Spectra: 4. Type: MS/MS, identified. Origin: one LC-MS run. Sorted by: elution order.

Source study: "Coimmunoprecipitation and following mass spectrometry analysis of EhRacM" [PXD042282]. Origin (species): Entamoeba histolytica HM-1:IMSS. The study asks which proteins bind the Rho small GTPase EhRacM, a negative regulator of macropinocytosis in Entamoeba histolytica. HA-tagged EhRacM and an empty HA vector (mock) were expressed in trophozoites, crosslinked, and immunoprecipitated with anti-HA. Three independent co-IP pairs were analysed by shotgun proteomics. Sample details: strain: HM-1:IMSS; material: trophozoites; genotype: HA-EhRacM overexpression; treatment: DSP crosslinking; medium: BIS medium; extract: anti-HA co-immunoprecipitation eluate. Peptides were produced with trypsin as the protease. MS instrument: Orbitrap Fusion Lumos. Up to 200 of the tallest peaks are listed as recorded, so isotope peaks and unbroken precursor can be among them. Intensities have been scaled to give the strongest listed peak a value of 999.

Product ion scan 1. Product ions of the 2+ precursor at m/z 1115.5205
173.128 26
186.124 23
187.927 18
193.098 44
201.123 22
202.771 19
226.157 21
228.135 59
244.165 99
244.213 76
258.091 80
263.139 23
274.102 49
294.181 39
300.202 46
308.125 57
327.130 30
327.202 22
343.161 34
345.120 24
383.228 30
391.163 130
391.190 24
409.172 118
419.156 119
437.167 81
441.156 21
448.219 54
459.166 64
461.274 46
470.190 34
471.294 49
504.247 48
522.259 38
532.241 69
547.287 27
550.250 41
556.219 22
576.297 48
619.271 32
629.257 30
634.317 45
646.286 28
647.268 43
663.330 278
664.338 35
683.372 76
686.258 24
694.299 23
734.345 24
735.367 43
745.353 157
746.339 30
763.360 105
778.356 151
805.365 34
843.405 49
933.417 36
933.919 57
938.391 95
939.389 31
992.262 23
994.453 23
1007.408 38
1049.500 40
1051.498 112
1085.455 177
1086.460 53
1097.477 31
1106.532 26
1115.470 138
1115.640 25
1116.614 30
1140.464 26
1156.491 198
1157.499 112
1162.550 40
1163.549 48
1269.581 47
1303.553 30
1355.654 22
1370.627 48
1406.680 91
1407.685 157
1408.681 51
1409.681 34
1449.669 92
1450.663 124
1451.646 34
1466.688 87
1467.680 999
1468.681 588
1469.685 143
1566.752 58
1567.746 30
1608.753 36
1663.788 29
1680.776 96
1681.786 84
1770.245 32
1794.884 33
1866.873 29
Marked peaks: 461.27 (y4+) | 576.30 (y5+ +D) | 663.33 (y6+ +S) | 778.36 (y7+ +N[Deamidated]) | 938.39 (y8+ +C[Carbamidomethyl]) | 1085.46 (y9+ +F) | 1156.49 (y10+ +A) | 1269.58 (y11+ +I) | 1370.63 (y12+ +T) | 1467.68 (y13+ +P) | 734.35 (y13++) | 1566.75 (y14+ +V) | 1680.78 (y15+ +N) | 274.10 (b3+ +ESG) | 437.17 (b4+ +Y) | 550.25 (b5+ +I) | 763.36 (b7+ +NV) | 1449.67 (y13-H2O+) | 1450.66 (y13-NH3+) | 1663.79 (y15-NH3+) | 419.16 (b4-H2O+) | 532.24 (b5-H2O+) | 646.29 (b6-H2O+) | 647.27 (b6-NH3+) | 745.35 (b7-H2O+) | 746.34 (b7-NH3+) | 409.17 (a4+) | 522.26 (a5+) | 735.37 (a7+) | 1106.53 (prec-H2O++) | 173.13 (SL-CO internal) | 201.12 (SL internal) | 228.14 (IN internal) | 308.13 (SGY internal) | 327.20 (INV internal) | 383.23 (PTIA internal) | 448.22 (GYIN internal) | 664.34 (y6+ isotope) | 939.39 (y8+ isotope) | 1086.46 (y9+ isotope) | 1157.50 (y10+ isotope) | 1468.68 (y13+ isotope) | 1469.69 (y13+ 2nd isotope) | 1567.75 (y14+ isotope) | 1681.79 (y15+ isotope)
Interpretation: ESGYINVPTIAFC[Carbamidomethyl]N[Deamidated]SDNSLK - secure
Modified residues: carbamidomethylation on C13 and deamidation on N14 | Calculated mass: 2229.0260 Da | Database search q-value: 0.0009 | Neutral mass: 2229.026 Da

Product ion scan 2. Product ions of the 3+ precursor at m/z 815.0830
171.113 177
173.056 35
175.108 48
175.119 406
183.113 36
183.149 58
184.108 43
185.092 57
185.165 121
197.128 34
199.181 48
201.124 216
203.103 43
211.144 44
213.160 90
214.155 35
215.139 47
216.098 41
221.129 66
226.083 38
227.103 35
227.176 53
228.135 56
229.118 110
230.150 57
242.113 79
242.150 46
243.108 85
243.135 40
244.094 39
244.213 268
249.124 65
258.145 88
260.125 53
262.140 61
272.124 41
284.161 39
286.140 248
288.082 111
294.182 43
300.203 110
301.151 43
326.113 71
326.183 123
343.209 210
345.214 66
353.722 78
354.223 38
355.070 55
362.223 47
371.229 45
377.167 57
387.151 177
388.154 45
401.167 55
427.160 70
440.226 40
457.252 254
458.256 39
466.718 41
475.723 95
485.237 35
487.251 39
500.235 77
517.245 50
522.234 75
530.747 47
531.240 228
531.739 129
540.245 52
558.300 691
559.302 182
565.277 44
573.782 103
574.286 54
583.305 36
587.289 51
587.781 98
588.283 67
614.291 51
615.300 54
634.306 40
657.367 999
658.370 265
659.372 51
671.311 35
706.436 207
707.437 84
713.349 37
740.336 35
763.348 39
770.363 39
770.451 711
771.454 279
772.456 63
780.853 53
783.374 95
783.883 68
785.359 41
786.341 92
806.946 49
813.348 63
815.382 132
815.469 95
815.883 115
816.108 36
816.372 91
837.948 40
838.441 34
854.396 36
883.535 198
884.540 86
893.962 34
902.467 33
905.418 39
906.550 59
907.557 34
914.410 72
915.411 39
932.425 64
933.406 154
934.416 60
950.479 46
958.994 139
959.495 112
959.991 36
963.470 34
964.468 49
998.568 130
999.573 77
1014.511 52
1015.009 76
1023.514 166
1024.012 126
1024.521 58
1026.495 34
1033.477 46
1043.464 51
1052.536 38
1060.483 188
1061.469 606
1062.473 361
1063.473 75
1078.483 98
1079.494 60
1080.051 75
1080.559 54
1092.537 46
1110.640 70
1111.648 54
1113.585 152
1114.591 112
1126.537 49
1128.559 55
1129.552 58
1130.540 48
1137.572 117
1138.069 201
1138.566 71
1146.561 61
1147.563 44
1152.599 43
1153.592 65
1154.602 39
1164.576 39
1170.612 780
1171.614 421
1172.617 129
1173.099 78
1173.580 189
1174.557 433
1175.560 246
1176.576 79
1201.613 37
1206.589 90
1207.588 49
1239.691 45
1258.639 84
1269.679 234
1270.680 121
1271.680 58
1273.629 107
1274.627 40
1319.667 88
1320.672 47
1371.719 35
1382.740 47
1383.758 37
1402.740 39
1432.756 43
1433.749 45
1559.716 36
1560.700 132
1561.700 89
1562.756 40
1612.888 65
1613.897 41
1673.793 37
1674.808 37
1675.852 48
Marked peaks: 175.12 (y1+ +R) | 343.21 (y3+ +PA) | 457.25 (y4+ +N) | 558.30 (y5+ +T) | 657.37 (y6+ +V) | 770.45 (y7+ +L) | 883.54 (y8+ +L) | 998.57 (y9+ +D) | 1113.59 (y10+ +D) | 1170.61 (y11+ +G) | 1269.68 (y12+ +V) | 249.12 (b2+ +FT) | 614.29 (b5+ +VEH) | 671.31 (b6+ +G) | 786.34 (b7+ +N[Deamidated]) | 933.41 (b8+ +F) | 1061.47 (b9+ +Q) | 531.24 (b9++) | 1174.56 (b10+ +I) | 587.78 (b10++) | 1273.63 (b11+ +V) | 1560.70 (b14+ +GDD) | 780.85 (b14++) | 1673.79 (b15+ +L) | 326.18 (y3-NH3+) | 440.23 (y4-NH3+) | 1152.60 (y11-H2O+) | 1153.59 (y11-NH3+) | 1043.46 (b9-H2O+) | 522.23 (b9-H2O++) | 1126.54 (b21-NH3++) | 221.13 (a2+) | 905.42 (a8+) | 1033.48 (a9+) | 1146.56 (a10+) | 173.06 (GN[Deamidated] internal) | 183.11 (TV-H2O internal) | 185.17 (IV-CO internal) | 199.18 (LL-CO internal) | 201.12 (TV internal) | 213.16 (IV internal) | 214.16 (QI-CO internal) | 216.10 (TN internal) | 227.18 (LL internal) | 229.12 (VE internal) | 242.15 (QI internal) | 272.12 (VGD internal) | 288.08 (GDD internal) | 387.15 (VGDD internal) | 401.17 (GDDL internal) | 388.15 (VGDD internal isotope) | 458.26 (y4+ isotope) | 531.74 (b9++ isotope) | 559.30 (y5+ isotope) | 588.28 (b10++ isotope) | 658.37 (y6+ isotope) | 659.37 (y6+ 2nd isotope) | 771.45 (y7+ isotope) | 772.46 (y7+ 2nd isotope) | 884.54 (y8+ isotope) | 934.42 (b8+ isotope) | 999.57 (y9+ isotope) | 1062.47 (b9+ isotope) | 1063.47 (b9+ 2nd isotope) | 1114.59 (y10+ isotope) | 1147.56 (a10+ isotope) | 1154.60 (y11-NH3+ isotope) | 1171.61 (y11+ isotope) | 1172.62 (y11+ 2nd isotope) | 1175.56 (b10+ isotope) | 1270.68 (y12+ isotope) | 1271.68 (y12+ 2nd isotope) | 1274.63 (b11+ isotope) | 1561.70 (b14+ isotope) | 1674.81 (b15+ isotope)
Interpretation: FTVEHGN[Deamidated]FQIVGDDLLVTNPAR - secure
Modified residues: deamidation on N7 | Calculated mass: 2442.2179 Da | Neutral mass: 2442.227 Da

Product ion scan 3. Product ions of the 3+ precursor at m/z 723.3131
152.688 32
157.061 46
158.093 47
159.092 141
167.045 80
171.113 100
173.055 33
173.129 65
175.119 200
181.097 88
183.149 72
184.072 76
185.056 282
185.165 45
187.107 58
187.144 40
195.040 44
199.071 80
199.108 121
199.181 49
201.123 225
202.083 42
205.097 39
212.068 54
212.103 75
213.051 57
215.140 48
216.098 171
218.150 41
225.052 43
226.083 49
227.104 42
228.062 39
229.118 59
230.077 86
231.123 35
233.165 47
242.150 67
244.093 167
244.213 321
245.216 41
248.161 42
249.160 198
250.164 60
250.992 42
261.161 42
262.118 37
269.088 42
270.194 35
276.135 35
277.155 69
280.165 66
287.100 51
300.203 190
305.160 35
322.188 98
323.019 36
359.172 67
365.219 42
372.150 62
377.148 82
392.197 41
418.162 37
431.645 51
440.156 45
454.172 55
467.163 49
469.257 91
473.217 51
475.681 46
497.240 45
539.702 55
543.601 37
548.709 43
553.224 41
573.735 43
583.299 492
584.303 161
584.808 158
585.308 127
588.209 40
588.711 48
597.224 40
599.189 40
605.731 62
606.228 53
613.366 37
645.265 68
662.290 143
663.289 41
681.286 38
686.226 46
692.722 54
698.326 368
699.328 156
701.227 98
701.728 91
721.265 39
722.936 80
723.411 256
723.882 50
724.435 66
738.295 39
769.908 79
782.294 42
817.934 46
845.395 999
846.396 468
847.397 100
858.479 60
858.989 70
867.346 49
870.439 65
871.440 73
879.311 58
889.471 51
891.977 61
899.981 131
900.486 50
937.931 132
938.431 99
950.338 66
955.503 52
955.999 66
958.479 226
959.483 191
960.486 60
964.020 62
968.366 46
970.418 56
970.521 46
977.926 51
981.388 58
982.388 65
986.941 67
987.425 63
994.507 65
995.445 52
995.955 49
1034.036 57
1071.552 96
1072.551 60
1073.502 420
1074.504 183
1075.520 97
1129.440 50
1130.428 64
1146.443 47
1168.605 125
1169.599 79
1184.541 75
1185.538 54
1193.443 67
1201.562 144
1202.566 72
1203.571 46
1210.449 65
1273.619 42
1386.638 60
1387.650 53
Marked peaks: 175.12 (y1+ +R) | 322.19 (y2+ +F) | 469.26 (y3+ +F) | 583.30 (y4+ +N) | 698.33 (y5+ +D) | 845.40 (y6+ +F) | 958.48 (y7+ +I) | 1073.50 (y8+ +D) | 1201.56 (y9+ +Q) | 1386.64 (y11+ +NA) | 230.08 (b2+ +NN[Deamidated]) | 287.10 (b3+ +G) | 782.29 (b8+) | 1210.45 (b12+) | 605.73 (b12++) | 158.09 (y1-NH3+) | 305.16 (y2-NH3+) | 1184.54 (y9-NH3+) | 212.07 (b2-H2O+) | 213.05 (b2-NH3+) | 269.09 (b3-H2O+) | 879.31 (b9-NH3+) | 440.16 (b9-NH3++) | 950.34 (b10-NH3+) | 539.70 (b11-NH3++) | 597.22 (b12-NH3++) | 202.08 (a2+) | 212.10 (GGP internal) | 377.15 (FDN internal) | 584.30 (y4+ isotope) | 585.31 (y4+ 2nd isotope) | 606.23 (b12++ isotope) | 699.33 (y5+ isotope) | 846.40 (y6+ isotope) | 847.40 (y6+ 2nd isotope) | 959.48 (y7+ isotope) | 960.49 (y7+ 2nd isotope) | 1074.50 (y8+ isotope) | 1185.54 (y9-NH3+ isotope) | 1202.57 (y9+ isotope) | 1203.57 (y9+ 2nd isotope) | 1387.65 (y11+ isotope)
Interpretation: NN[Deamidated]GGGPHM[Oxidation]NAQDIFDNFFR - probable or N[Deamidated]NGGGPHM[Oxidation]NAQDIFDNFFR - outside chance
Too few site-determining ions to place the modification firmly.
Modified residues: deamidation on N2 and oxidation on M8 | Calculated mass: 2166.9178 Da | Neutral mass: 2166.917 Da

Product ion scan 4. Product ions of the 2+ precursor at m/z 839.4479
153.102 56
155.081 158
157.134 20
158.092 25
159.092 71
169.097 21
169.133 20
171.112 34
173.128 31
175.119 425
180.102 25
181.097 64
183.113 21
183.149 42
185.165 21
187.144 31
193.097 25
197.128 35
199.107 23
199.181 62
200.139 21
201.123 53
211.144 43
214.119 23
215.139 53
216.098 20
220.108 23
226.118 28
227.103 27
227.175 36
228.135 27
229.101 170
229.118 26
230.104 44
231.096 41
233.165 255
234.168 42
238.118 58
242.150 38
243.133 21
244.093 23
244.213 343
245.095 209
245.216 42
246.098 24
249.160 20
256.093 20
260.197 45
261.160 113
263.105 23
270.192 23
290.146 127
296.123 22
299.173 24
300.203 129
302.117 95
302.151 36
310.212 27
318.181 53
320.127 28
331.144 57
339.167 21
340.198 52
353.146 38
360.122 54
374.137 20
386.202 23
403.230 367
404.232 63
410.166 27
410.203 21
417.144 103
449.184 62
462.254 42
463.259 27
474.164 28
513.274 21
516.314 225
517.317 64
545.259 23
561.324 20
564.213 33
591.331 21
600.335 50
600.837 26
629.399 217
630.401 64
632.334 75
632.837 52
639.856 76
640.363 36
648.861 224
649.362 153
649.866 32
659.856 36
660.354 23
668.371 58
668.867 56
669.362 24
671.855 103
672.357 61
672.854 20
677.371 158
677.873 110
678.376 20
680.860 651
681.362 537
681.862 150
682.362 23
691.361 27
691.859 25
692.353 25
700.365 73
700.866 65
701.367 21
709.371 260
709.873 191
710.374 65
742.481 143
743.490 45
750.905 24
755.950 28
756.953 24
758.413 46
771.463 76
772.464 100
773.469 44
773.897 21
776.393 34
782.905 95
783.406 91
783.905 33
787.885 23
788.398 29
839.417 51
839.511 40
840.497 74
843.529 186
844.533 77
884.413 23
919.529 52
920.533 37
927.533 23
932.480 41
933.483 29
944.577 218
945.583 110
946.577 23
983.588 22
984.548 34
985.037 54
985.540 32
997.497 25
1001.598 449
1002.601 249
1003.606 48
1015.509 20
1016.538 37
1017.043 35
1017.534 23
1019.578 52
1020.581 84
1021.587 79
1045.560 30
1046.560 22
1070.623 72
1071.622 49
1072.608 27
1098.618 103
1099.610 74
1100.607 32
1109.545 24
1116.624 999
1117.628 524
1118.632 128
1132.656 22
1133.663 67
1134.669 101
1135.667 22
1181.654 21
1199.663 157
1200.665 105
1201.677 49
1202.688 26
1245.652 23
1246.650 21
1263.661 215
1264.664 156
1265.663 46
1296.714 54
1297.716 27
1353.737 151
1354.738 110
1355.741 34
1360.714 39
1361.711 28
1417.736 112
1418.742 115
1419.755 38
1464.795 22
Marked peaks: 175.12 (y1+ +R) | 290.15 (y2+ +D) | 403.23 (y3+ +L) | 516.31 (y4+ +I) | 629.40 (y5+ +L) | 742.48 (y6+ +L) | 843.53 (y7+ +T) | 944.58 (y8+ +T) | 1001.60 (y9+ +G) | 1116.62 (y10+ +N[Deamidated]) | 1263.66 (y11+ +M[Oxidation]) | 632.33 (y11++) | 1360.71 (y12+ +P) | 680.86 (y12++) | 1417.74 (y13+ +G) | 709.37 (y13++) | 782.91 (y14++ +F) | 261.16 (b2+ +IF) | 318.18 (b3+ +G) | 158.09 (y1-NH3+) | 386.20 (y3-NH3+) | 983.59 (y9-H2O+) | 1098.62 (y10-H2O+) | 1199.66 (y11-CH4SO+) | 1245.65 (y11-H2O+) | 600.34 (y11-CH4SO++) | 1296.71 (y12-CH4SO+) | 648.86 (y12-CH4SO++) | 671.86 (y12-H2O++) | 1353.74 (y13-CH4SO+) | 677.37 (y13-CH4SO++) | 700.37 (y13-H2O++) | 750.91 (y14-CH4SO++) | 773.90 (y14-H2O++) | 233.17 (a2+) | 155.08 (GP internal) | 187.14 (TL-CO internal) | 197.13 (TL-H2O internal) | 199.18 (LL-CO internal) | 201.12 (LD-CO internal) | 215.14 (TL internal) | 227.18 (LL internal) | 229.12 (LD internal) | 245.10 (PM[Oxidation] internal) | 302.12 (GPM[Oxidation] internal) | 302.15 (FGP internal) | 360.12 (PM[Oxidation]N[Deamidated] internal) | 417.14 (GPM[Oxidation]N[Deamidated] internal) | 449.18 (FGPM[Oxidation] internal) | 234.17 (a2+ isotope) | 246.10 (PM[Oxidation] internal isotope) | 404.23 (y3+ isotope) | 517.32 (y4+ isotope) | 600.84 (y11-CH4SO++ isotope) | 630.40 (y5+ isotope) | 632.84 (y11++ isotope) | 649.36 (y12-CH4SO++ isotope) | 649.87 (y12-CH4SO++ 2nd isotope) | 672.36 (y12-H2O++ isotope) | 672.85 (y12-H2O++ 2nd isotope) | 677.87 (y13-CH4SO++ isotope) | 678.38 (y13-CH4SO++ 2nd isotope) | 681.36 (y12++ isotope) | 681.86 (y12++ 2nd isotope) | 682.36 (y12++ 3rd isotope) | 700.87 (y13-H2O++ isotope) | 701.37 (y13-H2O++ 2nd isotope) | 709.87 (y13++ isotope) | 710.37 (y13++ 2nd isotope) | 743.49 (y6+ isotope) | 783.41 (y14++ isotope) | 783.91 (y14++ 2nd isotope) | 844.53 (y7+ isotope) | 945.58 (y8+ isotope) | 1002.60 (y9+ isotope) | 1003.61 (y9+ 2nd isotope) | 1117.63 (y10+ isotope) | 1118.63 (y10+ 2nd isotope) | 1200.67 (y11-CH4SO+ isotope) | 1201.68 (y11-CH4SO+ 2nd isotope) | 1202.69 (y11-CH4SO+ 3rd isotope) | 1246.65 (y11-H2O+ isotope) | 1264.66 (y11+ isotope) | 1265.66 (y11+ 2nd isotope) | 1297.72 (y12-CH4SO+ isotope) | 1354.74 (y13-CH4SO+ isotope) | 1355.74 (y13-CH4SO+ 2nd isotope) | 1361.71 (y12+ isotope) | 1418.74 (y13+ isotope) | 1419.76 (y13+ 2nd isotope)
Interpretation: IFGPM[Oxidation]N[Deamidated]GTTLLILDR - secure
Modified residues: oxidation on M5 and deamidation on N6 | Calculated mass: 1676.8807 Da | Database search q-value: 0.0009 | Neutral mass: 1676.881 Da